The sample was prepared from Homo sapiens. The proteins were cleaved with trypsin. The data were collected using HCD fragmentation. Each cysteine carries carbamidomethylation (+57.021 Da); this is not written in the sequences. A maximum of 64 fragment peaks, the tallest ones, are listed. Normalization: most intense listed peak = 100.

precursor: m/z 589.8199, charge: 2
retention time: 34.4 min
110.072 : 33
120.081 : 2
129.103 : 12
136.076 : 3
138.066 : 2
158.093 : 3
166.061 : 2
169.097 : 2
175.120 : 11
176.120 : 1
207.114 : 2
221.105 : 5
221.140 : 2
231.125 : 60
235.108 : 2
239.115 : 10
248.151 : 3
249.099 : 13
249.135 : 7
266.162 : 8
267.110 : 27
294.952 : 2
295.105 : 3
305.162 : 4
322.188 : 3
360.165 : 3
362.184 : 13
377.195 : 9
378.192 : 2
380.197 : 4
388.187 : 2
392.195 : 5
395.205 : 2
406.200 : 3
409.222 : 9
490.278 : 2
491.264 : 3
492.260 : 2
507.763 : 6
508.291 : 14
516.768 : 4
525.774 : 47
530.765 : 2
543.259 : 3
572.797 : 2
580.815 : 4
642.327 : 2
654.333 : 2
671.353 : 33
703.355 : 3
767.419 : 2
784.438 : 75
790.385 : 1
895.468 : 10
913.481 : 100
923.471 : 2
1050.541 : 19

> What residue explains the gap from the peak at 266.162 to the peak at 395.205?
The residue matching the gap of 129.043 is glutamate (E), residue mass 129.043.

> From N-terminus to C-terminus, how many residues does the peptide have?
Residues: 9.

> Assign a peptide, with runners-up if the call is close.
{"KHELYVSFR": "very high"}

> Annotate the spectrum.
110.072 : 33 imm(H)
120.081 : 2 imm(F)
129.103 : 12 ?
136.076 : 3 imm(Y)
138.066 : 2 ?
158.093 : 3 y(1)-NH3
166.061 : 2 ?
169.097 : 2 ?
175.120 : 11 y(1)
176.120 : 1 ?
207.114 : 2 int SF-CO
221.105 : 5 ?
221.140 : 2 ?
231.125 : 60 ?
235.108 : 2 int SF
239.115 : 10 int HE-CO
248.151 : 3 b(2)-H2O
249.099 : 13 int HE-H2O
249.135 : 7 b(2)-NH3
266.162 : 8 b(2)
267.110 : 27 int HE
294.952 : 2 ?
295.105 : 3 ?
305.162 : 4 y(2)-NH3
322.188 : 3 y(2)
360.165 : 3 ?
362.184 : 13 int HEL-H2O
377.195 : 9 b(3)-H2O
378.192 : 2 ?
380.197 : 4 int HEL
388.187 : 2 int ELY-H2O
392.195 : 5 y(3)-NH3
395.205 : 2 b(3)
406.200 : 3 int ELY
409.222 : 9 y(3)
490.278 : 2 b(4)-H2O
491.264 : 3 b(4)-NH3
492.260 : 2 ?
507.763 : 6 ?
508.291 : 14 b(4)
516.768 : 4 y(8)-H2O++
525.774 : 47 y(8)++
530.765 : 2 ?
543.259 : 3 int HELY
572.797 : 2 ?
580.815 : 4 p-H2O++
642.327 : 2 ?
654.333 : 2 b(5)-NH3
671.353 : 33 b(5)
703.355 : 3 ?
767.419 : 2 y(6)-NH3
784.438 : 75 y(6)
790.385 : 1 ?
895.468 : 10 y(7)-H2O
913.481 : 100 y(7)
923.471 : 2 ?
1050.541 : 19 y(8)

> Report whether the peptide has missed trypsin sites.
The count is 1, after K1.